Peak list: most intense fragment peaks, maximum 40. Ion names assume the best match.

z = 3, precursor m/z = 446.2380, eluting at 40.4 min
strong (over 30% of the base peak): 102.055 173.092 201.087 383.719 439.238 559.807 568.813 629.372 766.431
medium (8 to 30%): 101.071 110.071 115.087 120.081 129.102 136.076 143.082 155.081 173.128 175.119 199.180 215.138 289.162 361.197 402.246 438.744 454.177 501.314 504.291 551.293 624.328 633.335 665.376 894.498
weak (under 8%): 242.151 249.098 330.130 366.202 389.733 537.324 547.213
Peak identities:
175.119 → y1
289.162 → y2
402.246 → y3
501.314 → y4
629.372 → y5
766.431 → y6
383.719 → y6^2
894.498 → y7
504.291 → y8^2
568.813 → y9^2
633.335 → y10^2
201.087 → b2
330.130 → b3
439.238 → y7-NH3^2
559.807 → y9-H2O^2
624.328 → y10-H2O^2
173.092 → a2
242.151 → internal LQ
101.071 → immonium Q
102.055 → immonium E
110.071 → immonium H
Candidates:
#1 AEELQHQVLNR (very strong)
Modifications: none; Chemical formula: C56H93N19O19; Error: +2.0 ppm; Explained intensity: 75%; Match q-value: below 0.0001

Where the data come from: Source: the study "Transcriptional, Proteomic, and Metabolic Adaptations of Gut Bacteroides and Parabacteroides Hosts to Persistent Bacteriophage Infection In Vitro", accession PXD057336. Enzyme: trypsin. Measured on Orbitrap Exploris 480 (HCD).